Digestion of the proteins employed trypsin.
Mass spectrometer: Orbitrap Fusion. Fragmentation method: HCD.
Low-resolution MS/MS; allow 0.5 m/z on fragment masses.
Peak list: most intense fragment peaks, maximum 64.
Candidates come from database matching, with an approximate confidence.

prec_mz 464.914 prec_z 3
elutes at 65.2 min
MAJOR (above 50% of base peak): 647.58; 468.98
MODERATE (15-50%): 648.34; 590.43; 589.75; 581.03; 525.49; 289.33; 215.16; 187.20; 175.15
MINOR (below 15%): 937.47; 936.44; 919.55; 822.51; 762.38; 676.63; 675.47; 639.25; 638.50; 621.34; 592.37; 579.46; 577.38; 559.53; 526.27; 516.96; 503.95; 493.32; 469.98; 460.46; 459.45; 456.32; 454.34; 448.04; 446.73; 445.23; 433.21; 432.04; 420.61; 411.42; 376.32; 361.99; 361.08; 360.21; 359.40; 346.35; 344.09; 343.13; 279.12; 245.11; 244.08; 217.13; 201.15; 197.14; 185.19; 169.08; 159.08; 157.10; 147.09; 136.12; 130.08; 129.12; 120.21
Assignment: VDELPFDFVRR (confidence 99%)
Cleavages seen: 6 of 10; Measured neutral mass: 1391.720 Da; Stretches of unproven order: P5-D7, F8-R10
Matched peaks: 175.15 is y1 | 577.38 is y4 | 289.33 is y4++ | 936.44 is y7 | 468.98 is y7++ | 525.49 is y8++ | 589.75 is y9++ | 647.58 is y10++ | 432.04 is y10+++ | 215.16 is b2 | 344.09 is b3 | 581.03 is y9-H2O++ | 197.14 is b2-H2O | 187.20 is a2 | 120.21 is immonium F | 937.47 is y7 iso1